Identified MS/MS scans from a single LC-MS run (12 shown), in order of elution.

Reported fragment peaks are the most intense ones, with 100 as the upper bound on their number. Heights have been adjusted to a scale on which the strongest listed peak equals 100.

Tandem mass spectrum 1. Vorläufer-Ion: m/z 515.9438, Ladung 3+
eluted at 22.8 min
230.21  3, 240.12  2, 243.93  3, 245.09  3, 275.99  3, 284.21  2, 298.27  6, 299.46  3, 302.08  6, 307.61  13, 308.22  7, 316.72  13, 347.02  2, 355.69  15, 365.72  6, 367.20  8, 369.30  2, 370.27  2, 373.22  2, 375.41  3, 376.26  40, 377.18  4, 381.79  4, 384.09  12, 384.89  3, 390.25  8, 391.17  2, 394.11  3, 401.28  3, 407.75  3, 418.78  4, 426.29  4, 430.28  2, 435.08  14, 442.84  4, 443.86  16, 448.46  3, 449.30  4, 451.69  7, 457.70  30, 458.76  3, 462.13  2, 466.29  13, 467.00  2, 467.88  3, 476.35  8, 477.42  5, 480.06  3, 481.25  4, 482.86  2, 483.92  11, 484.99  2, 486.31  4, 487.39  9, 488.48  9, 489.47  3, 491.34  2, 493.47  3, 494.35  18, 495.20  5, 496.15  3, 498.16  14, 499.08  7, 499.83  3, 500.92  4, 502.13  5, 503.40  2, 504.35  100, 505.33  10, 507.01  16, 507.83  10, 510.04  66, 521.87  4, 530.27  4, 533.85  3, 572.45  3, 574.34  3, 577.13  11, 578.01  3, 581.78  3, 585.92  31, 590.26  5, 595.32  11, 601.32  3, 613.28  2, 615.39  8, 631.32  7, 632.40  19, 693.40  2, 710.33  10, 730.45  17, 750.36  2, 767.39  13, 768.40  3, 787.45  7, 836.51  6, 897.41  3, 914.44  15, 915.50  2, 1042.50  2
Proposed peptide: [TMT6plex]-HNNN[Deamidated]GFQQK[TMT6plex] - very strong, 99%
Source protein: Cytoskeleton-associated protein 2-like (CKAP2L, Q8IYA6)
Precursor neutral mass: 1544.810 Da
Peak labels: 316.72 [y3(2+)], 355.69 [b4(2+)], 367.20 [b1], 376.26 [y1], 377.18 [y1+i], 384.09 [b5(2+)], 390.25 [y4(2+)], 418.78 [y5(2+)], 457.70 [b6(2+)], 476.35 [y6(2+)], 481.25 [b2], 486.31 [y2-18], 487.39 [y2-17], 504.35 [y2], 505.33 [y2+i], 510.04 [parent-18(3+)], 585.92 [b8(2+)], 590.26 [y8(2+)], 595.32 [b3], 615.39 [y3-17], 632.40 [y3], 710.33 [b4], 767.39 [b5], 768.40 [b5+i], 836.51 [y5], 914.44 [b6], 915.50 [b6+i], 1042.50 [b7]

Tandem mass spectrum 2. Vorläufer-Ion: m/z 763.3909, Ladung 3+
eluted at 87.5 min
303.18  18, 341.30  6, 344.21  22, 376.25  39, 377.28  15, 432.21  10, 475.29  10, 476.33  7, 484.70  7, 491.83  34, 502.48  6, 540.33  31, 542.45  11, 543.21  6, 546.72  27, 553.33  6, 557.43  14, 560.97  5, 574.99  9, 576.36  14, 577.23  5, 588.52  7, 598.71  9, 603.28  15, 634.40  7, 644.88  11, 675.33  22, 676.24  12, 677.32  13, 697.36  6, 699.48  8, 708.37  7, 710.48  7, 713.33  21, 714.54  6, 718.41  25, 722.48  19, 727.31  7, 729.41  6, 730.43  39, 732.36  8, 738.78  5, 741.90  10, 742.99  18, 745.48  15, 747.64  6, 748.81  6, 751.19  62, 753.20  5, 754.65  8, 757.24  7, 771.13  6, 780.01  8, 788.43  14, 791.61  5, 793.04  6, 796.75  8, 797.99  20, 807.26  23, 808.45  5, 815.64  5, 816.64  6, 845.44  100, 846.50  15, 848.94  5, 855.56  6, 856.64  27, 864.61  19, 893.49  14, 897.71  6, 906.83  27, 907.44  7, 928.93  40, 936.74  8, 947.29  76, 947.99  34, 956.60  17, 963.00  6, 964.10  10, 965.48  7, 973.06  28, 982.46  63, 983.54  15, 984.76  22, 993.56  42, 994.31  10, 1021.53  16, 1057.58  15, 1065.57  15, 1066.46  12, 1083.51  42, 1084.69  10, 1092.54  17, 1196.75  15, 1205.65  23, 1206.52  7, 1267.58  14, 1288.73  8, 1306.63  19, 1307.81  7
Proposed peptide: [TMT6plex]-NPVW[Trp->Kynurenin]YQALTHGLNEEQR - strong, 90%
Source protein: Importin-7 (IPO7, O95373)
Precursor neutral mass: 2287.151 Da
Peak labels: 303.18 [y2], 344.21 [b1], 432.21 [y3], 491.83 [y8(2+)], 540.33 [b3], 542.45 [y9(2+)], 598.71 [y10(2+)], 603.28 [b8(2+)], 634.40 [y11(2+)], 644.88 [b9-18(2+)], 675.33 [y5], 676.24 [y5+i], 713.33 [b4-17 or b10-18(2+)], 722.48 [b10(2+)], 730.43 [b4], 741.90 [b11-18(2+)], 751.19 [b11(2+)], 780.01 [y13(2+)], 788.43 [y6], 845.44 [y7], 846.50 [y7+i], 864.61 [b13(2+)], 893.49 [b5], 928.93 [b14(2+)], 964.10 [y16-18(2+)], 965.48 [y8-17], 973.06 [y16(2+)], 982.46 [y8], 983.54 [y8+i], 993.56 [b15(2+)], 1021.53 [b6], 1057.58 [b16(2+)], 1083.51 [y9], 1084.69 [y9+i], 1092.54 [b7], 1205.65 [b8], 1206.52 [b8+i], 1267.58 [y11], 1288.73 [b9-18], 1306.63 [b9], 1307.81 [b9+i]

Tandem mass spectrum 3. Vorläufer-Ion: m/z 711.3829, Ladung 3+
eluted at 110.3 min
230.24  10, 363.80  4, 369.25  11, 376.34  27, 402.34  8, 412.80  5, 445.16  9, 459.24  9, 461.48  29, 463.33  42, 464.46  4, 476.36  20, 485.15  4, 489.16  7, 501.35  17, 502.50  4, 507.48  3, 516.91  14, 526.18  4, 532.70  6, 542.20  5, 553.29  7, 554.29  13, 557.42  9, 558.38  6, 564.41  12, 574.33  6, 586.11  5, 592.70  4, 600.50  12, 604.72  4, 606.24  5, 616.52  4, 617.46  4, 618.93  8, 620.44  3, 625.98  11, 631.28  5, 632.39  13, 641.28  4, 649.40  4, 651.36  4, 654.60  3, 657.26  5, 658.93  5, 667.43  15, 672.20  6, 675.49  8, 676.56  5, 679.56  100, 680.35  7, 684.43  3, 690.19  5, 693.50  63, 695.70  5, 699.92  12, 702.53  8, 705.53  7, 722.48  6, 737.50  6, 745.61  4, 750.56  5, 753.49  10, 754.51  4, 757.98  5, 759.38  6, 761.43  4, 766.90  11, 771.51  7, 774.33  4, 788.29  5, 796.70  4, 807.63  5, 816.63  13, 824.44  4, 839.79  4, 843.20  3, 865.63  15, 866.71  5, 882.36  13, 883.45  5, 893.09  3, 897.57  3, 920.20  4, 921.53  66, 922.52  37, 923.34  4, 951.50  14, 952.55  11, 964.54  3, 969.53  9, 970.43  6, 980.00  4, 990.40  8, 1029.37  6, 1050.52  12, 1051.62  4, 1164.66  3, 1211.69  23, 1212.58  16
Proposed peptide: [TMT6plex]-W[Trp->Kynurenin]SFVESLEPSHVVQVR - strong, 85%
Source protein: Large ribosomal subunit protein mL45 (MRPL45, Q9BRJ2)
Precursor neutral mass: 2131.127 Da
Peak labels: 369.25 [y6(2+)], 402.34 [y3], 461.48 [y8(2+)], 501.35 [y4], 502.50 [y4+i], 516.91 [y9-18(2+)], 600.50 [y5], 625.98 [y11(2+)], 737.50 [y6], 753.49 [b4], 754.51 [b4+i], 766.90 [b11(2+)], 816.63 [b12(2+)], 824.44 [y7], 882.36 [b5], 883.45 [b5+i], 921.53 [y8], 922.52 [y8+i], 951.50 [b6-18], 952.55 [b6-18+i], 969.53 [b6], 970.43 [b6+i], 1050.52 [y9], 1051.62 [y9+i], 1211.69 [b8], 1212.58 [b8+i]

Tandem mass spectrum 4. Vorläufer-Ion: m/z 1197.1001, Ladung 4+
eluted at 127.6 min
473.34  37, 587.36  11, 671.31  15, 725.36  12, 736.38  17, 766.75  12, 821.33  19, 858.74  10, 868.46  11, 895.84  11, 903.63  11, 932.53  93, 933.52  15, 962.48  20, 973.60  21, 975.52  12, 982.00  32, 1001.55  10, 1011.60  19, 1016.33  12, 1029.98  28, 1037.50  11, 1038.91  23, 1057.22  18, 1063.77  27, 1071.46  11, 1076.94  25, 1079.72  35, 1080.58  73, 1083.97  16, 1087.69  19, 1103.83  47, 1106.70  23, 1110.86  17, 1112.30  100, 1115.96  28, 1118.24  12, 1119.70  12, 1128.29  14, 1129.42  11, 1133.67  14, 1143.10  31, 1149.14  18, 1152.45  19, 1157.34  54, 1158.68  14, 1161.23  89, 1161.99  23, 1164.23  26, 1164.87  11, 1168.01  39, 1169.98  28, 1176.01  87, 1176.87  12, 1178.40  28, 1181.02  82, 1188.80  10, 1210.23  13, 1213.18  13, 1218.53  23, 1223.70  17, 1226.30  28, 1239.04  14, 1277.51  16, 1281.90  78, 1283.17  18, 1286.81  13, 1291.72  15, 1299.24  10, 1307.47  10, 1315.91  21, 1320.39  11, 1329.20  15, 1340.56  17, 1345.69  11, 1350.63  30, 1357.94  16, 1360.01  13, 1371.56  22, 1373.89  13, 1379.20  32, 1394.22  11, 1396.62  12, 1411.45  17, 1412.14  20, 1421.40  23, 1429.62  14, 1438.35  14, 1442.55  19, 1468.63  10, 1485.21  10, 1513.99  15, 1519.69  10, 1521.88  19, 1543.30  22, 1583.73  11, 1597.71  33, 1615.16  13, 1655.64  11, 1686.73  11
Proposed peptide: [TMT6plex]-YITEPEMVFEEHEVNEDIQPM[Oxidation]TAFESEK[TMT6plex]EIELPK[TMT6plex] isolated at M+1 - strong, 85%
Source protein: G-rich sequence factor 1 (GRSF1, Q12849)
Precursor neutral mass: 4784.371 Da (M+1 peak)
Peak labels: 473.34 [y2], 736.38 [b4], 932.53 [b13(2+)], 962.48 [b6], 982.00 [b14(2+)], 1103.83 [b16(2+)], 1112.30 [y15(2+)], 1161.23 [b17(2+)], 1281.90 [b19(2+)], 1350.63 [y30(3+)], 1468.63 [b10], 1597.71 [b11]

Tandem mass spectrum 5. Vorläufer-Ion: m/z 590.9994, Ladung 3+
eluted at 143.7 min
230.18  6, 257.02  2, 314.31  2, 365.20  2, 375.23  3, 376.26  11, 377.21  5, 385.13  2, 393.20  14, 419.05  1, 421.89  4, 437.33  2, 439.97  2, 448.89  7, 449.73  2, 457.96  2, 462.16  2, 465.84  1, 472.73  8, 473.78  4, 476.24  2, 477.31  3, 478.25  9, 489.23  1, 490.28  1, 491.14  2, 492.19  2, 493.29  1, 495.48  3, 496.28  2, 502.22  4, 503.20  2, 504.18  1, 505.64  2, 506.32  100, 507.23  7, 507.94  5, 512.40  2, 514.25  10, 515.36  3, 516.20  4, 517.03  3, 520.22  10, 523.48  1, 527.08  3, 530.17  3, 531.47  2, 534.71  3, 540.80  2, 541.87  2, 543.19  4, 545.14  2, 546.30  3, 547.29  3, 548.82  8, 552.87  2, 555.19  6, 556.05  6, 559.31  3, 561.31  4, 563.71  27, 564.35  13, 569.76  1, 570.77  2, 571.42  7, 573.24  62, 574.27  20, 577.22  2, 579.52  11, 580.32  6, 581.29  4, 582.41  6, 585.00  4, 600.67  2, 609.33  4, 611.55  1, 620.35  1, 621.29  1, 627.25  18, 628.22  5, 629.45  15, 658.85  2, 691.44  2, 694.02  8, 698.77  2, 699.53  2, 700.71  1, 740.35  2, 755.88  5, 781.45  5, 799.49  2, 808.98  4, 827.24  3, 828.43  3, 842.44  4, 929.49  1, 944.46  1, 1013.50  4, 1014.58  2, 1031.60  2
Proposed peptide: [TMT6plex]-IEVPLYSLLEQTH - strong, 90%
Source protein: Heat shock protein 105 kDa (HSPH1, Q92598)
Precursor neutral mass: 1769.976 Da
Peak labels: 257.02 [y2], 385.13 [y3], 472.73 [b6(2+)], 514.25 [y4], 515.36 [y4+i], 571.42 [b3], 573.24 [b8(2+)], 609.33 [y5-18], 627.25 [y5], 628.22 [y5+i], 629.45 [b9(2+)], 694.02 [b10(2+)], 781.45 [b5]

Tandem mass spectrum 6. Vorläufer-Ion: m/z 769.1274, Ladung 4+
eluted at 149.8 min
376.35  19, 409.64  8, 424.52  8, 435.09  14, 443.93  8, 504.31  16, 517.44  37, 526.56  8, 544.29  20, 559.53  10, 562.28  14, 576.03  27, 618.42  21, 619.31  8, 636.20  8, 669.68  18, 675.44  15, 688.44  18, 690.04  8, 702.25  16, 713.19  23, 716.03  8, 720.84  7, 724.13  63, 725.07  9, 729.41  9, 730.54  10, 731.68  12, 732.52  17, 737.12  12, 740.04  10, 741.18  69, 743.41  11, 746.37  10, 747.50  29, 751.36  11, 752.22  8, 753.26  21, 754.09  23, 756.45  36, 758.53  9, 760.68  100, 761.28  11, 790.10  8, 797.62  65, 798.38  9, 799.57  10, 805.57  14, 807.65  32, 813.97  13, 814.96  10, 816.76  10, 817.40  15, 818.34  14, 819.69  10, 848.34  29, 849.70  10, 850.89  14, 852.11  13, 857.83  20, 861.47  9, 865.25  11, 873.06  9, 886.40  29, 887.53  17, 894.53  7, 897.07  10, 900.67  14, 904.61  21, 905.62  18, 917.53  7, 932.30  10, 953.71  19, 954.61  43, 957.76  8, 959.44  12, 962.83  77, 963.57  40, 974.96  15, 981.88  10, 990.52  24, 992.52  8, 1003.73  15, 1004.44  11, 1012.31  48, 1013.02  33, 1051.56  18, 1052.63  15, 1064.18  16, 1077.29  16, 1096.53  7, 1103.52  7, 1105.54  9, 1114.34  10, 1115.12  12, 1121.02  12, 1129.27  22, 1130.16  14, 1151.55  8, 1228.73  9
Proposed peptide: [TMT6plex]-SLNWSSFVDNTFAEEFTTQNQK[TMT6plex] + a sodium ion in place of a proton (+21.982 Da) (site open) - strong, 90%
Source protein: LIM domain and actin-binding protein 1 (LIMA1, Q9UHB6)
Precursor neutral mass: 3072.480 Da
Peak labels: 376.35 [y1], 504.31 [y2], 544.29 [b3], 618.42 [y3], 619.31 [y3+i], 724.13 [y10(2+)], 730.54 [b4], 741.18 [b11(2+)], 746.37 [y4], 797.62 [y11(2+)], 817.40 [b5], 904.61 [b6], 962.83 [y14(2+)], 1012.31 [y15(2+)], 1051.56 [b7], 1052.63 [b7+i], 1114.34 [b17(2+)], 1129.27 [y17(2+)], 1228.73 [b19(2+)]

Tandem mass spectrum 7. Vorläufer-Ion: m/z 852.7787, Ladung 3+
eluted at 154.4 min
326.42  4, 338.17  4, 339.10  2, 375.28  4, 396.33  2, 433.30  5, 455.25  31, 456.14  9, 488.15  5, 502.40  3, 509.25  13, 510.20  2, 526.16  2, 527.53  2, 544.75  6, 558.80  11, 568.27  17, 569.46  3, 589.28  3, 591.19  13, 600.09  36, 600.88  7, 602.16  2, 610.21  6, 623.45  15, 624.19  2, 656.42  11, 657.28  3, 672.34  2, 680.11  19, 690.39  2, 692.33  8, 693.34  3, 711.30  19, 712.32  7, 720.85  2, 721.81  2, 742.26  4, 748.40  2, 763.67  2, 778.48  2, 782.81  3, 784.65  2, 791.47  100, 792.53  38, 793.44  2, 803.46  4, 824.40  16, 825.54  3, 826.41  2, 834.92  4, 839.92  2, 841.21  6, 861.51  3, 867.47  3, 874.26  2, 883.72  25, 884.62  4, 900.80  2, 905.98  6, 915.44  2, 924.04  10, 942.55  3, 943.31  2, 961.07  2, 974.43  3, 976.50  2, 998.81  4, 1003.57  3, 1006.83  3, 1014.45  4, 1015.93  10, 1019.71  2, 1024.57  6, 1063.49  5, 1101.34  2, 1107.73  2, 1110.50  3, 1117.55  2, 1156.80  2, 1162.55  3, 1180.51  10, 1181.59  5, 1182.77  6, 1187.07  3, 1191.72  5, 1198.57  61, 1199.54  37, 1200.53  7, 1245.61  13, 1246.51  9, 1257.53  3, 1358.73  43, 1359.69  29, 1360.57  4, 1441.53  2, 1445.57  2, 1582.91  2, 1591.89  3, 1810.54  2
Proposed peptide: [TMT6plex]-SEFVVPDLELPSW[Trp->Kynurenin]LTTGNYR - strong, 90%
Source protein: Ganglioside GM2 activator (GM2A, P17900)
Precursor neutral mass: 2555.314 Da
Peak labels: 338.17 [y2], 509.25 [y4], 510.20 [y4+i], 558.80 [b8(2+)], 591.19 [y10-17(2+) or y10-18(2+)], 600.09 [y10(2+)], 610.21 [y5], 623.45 [b9(2+)], 656.42 [y11(2+)], 680.11 [b10(2+)], 692.33 [b4], 711.30 [y6], 712.32 [y6+i], 791.47 [b5], 792.53 [b5+i], 824.40 [y7], 825.54 [y7+i], 834.92 [y14(2+)], 883.72 [y15(2+)], 1003.57 [b7], 1014.45 [y8], 1015.93 [b16-18(2+) or b16-17(2+)], 1024.57 [b16(2+)], 1180.51 [y10-18], 1181.59 [y10-18+i], 1191.72 [b19(2+)], 1198.57 [y10], 1199.54 [y10+i], 1245.61 [b9], 1246.51 [b9+i], 1358.73 [b10], 1359.69 [b10+i]

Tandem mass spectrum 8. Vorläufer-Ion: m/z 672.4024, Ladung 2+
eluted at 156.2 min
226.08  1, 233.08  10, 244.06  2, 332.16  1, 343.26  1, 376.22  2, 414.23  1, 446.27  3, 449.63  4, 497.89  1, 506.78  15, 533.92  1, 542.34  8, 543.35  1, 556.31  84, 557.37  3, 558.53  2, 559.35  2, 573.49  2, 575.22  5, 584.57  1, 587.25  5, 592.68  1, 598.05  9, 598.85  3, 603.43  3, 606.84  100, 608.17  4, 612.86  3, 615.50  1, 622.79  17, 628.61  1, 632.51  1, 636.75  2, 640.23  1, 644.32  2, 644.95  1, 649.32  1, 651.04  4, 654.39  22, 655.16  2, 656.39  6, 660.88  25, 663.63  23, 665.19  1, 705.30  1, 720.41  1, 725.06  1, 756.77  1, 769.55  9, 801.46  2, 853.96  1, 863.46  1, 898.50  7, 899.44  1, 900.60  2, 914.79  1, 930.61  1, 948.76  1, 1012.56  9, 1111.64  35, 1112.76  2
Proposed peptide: [TMT6plex]-IAELLENVTL - very strong, 99%
Source protein: Ubiquitin carboxyl-terminal hydrolase 10 (USP10, Q14694)
Precursor neutral mass: 1342.790 Da
Peak labels: 233.08 [y2], 446.27 [y4], 575.22 [y5], 656.39 [b4], 663.63 [parent-18(2+)], 769.55 [b5], 898.50 [b6], 899.44 [b6+i], 1012.56 [b7], 1111.64 [b8], 1112.76 [b8+i]

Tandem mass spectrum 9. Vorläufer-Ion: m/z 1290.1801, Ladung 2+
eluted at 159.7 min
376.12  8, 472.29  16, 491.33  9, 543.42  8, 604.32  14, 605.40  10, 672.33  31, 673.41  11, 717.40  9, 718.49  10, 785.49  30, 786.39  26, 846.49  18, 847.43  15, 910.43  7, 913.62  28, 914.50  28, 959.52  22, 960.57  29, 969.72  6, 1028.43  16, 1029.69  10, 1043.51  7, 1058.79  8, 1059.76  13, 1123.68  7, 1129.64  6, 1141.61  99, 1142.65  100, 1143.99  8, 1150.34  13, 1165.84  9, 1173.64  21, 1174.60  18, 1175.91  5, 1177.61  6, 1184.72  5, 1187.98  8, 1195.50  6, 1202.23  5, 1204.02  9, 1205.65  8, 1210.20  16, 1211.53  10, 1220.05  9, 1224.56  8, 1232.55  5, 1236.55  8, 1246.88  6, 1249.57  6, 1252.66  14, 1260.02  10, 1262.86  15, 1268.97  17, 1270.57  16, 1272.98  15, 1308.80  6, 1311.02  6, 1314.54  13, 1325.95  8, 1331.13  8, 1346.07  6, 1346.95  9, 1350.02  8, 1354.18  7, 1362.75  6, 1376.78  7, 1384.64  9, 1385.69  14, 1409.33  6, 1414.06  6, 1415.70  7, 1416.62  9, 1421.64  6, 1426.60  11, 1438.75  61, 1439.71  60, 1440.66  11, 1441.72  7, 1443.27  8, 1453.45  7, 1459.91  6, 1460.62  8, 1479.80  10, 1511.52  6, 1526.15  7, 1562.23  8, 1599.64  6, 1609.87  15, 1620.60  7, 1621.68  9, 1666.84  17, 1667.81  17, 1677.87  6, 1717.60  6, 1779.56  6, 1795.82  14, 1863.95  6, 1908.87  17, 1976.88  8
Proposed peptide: [TMT6plex]-IEAELQDIC[Trioxidation]NDVLELLDK[TMT6plex] - strong, 90%
Source protein: 14-3-3 protein beta/alpha (YWHAB, P31946)
Precursor neutral mass: 2578.346 Da
Peak labels: 376.12 [y1], 472.29 [b2], 491.33 [y2], 543.42 [b3], 604.32 [y3], 672.33 [b4], 673.41 [b4+i], 717.40 [y4], 785.49 [b5], 846.49 [y5], 913.62 [b6], 959.52 [y6], 1028.43 [b7], 1058.79 [y7], 1123.68 [b8-18], 1141.61 [b8], 1173.64 [y8], 1174.60 [y8+i], 1421.64 [y10-17], 1438.75 [y10], 1439.71 [y10+i], 1620.60 [b12], 1621.68 [b12+i], 1666.84 [y12], 1667.81 [y12+i]

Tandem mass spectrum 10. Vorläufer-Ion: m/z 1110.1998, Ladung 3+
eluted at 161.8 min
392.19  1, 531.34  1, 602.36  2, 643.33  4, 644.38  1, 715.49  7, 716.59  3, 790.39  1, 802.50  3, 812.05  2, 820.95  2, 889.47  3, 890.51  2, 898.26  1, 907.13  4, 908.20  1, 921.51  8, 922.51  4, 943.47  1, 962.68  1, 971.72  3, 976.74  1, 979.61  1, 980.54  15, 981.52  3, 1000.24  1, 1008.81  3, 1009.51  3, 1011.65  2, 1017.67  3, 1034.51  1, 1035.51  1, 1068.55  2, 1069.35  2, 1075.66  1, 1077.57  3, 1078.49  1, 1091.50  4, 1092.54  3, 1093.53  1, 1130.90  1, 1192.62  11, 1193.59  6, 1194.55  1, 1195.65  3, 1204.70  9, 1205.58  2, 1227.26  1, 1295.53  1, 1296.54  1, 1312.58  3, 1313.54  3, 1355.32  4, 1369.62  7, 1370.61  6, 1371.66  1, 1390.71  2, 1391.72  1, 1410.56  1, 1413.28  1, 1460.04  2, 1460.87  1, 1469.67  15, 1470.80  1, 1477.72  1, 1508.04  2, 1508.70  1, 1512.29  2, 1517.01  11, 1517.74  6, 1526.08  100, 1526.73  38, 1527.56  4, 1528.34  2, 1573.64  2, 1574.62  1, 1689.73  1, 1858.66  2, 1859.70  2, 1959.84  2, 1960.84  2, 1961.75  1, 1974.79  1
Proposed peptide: [TMT6plex]-TLSAISSSTDPTSYDGFGPFM[Oxidation]PGFDIIPY - strong, 85%
Source protein: Ornithine aminotransferase, mitochondrial (OAT, P04181)
Precursor neutral mass: 3327.578 Da
Peak labels: 715.49 [b5], 716.59 [b5+i], 802.50 [b6], 889.47 [b7], 890.51 [b7+i], 907.13 [b16(2+)], 921.51 [y8], 922.51 [y8+i], 980.54 [b17(2+)], 1068.55 [y9], 1069.35 [y9+i], 1077.57 [b9], 1078.49 [b9+i], 1192.62 [b10], 1193.59 [b10+i], 1195.65 [b21-18(2+)], 1204.70 [b21(2+)], 1312.58 [y11], 1313.54 [y11+i], 1369.62 [y12], 1370.61 [y12+i], 1390.71 [b12], 1391.72 [b12+i], 1469.67 [b26(2+)], 1517.01 [b27-18(2+)], 1526.08 [b27(2+)]

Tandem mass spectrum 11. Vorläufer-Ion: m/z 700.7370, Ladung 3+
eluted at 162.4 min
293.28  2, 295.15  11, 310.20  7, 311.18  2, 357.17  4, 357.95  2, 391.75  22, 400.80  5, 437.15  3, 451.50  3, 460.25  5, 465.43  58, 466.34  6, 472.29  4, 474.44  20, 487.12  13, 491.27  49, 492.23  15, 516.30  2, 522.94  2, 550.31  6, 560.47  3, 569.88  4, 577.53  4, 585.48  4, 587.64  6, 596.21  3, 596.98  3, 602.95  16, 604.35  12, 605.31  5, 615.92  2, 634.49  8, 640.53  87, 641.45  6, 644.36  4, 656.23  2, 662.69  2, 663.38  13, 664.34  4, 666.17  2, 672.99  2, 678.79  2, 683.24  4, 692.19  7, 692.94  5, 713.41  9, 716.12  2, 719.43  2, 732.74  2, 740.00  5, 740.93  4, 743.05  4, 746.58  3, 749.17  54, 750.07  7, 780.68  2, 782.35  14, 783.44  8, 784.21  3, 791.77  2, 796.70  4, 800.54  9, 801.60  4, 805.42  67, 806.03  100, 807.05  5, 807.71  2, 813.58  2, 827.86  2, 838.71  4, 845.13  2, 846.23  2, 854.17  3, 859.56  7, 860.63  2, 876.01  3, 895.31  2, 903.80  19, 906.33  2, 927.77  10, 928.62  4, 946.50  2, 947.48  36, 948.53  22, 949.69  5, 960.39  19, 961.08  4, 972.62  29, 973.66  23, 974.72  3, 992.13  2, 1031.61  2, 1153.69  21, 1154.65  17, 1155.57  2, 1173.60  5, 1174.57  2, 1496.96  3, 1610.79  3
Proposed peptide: [TMT6plex]-QNLQSFPEPLIIPVLY - strong, 90%
Source protein: Bromodomain adjacent to zinc finger domain protein 1A (BAZ1A, Q9NRL2)
Precursor neutral mass: 2099.189 Da
Peak labels: 295.15 [y2], 472.29 [b2], 474.44 [b6(2+)], 491.27 [y4], 492.23 [y4+i], 585.48 [b3], 604.35 [y5], 605.31 [y5+i], 713.41 [b4], 749.17 [b11(2+)], 782.35 [b5-18], 800.54 [b5], 801.60 [b5+i], 805.42 [b12(2+)], 854.17 [b13(2+)], 903.80 [b14(2+)], 927.77 [y8], 928.62 [y8+i], 947.48 [b6], 948.53 [b6+i], 960.39 [b15(2+)], 1153.69 [y10], 1154.65 [y10+i], 1173.60 [b8], 1174.57 [b8+i], 1496.96 [b11]

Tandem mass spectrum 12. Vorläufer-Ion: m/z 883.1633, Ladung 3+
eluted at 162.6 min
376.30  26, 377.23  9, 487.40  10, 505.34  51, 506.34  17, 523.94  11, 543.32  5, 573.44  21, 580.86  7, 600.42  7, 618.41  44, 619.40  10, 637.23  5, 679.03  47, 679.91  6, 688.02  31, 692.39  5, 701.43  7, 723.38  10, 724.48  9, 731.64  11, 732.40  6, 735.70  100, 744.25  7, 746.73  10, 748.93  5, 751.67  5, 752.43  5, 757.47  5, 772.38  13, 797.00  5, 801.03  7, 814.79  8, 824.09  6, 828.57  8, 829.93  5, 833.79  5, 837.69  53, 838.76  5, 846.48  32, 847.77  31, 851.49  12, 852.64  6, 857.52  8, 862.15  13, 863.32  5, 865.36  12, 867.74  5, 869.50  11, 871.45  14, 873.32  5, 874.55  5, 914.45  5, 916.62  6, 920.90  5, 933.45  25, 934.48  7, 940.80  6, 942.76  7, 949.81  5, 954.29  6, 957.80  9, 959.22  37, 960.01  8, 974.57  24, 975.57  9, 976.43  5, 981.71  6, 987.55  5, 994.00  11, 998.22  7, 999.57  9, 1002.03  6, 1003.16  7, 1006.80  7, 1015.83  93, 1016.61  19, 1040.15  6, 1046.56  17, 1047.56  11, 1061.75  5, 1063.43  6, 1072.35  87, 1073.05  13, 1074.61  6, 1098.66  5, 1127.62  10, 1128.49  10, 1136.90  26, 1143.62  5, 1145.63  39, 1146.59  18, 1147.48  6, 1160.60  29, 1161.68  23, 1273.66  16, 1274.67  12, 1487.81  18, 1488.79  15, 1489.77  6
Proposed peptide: [TMT6plex]-AGYSDPILVQTLWQDIIEK[TMT6plex] - very strong, 99%
Source protein: Nuclear pore complex protein Nup155 (NUP155, O75694)
Precursor neutral mass: 2646.468 Da
Peak labels: 376.30 [y1], 377.23 [y1+i], 505.34 [y2], 506.34 [y2+i], 523.94 [b8(2+)], 573.44 [b9(2+)], 580.86 [y7(2+)], 600.42 [y3-18], 618.41 [y3], 619.40 [y3+i], 679.03 [b11-18(2+) or y9-18(2+)], 688.02 [y9(2+) or b11(2+)], 723.38 [b5], 735.70 [b12-18(2+)], 828.57 [b13-18(2+) or y5-18], 837.69 [b13(2+)], 846.48 [y5], 914.45 [y13(2+)], 933.45 [b7], 934.48 [b7+i], 959.22 [b15(2+)], 974.57 [y6], 975.57 [y6+i], 1015.83 [b16(2+)], 1046.56 [b8], 1047.56 [b8+i], 1072.35 [b17(2+)], 1127.62 [b9-18 or b18-18(2+)], 1136.90 [b18(2+) or y17-18(2+)], 1143.62 [y7-17], 1145.63 [b9 or y17(2+)], 1160.60 [y7], 1161.68 [y7+i], 1273.66 [b10 or y8], 1487.81 [b12], 1488.79 [b12+i]

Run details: This one is from Homo sapiens. Experimental condition: fraction: 18. For digestion, trypsin was used. Instrument and fragmentation method: Orbitrap Fusion Lumos, CID. MS2 resolution: low (0.5 m/z tolerance).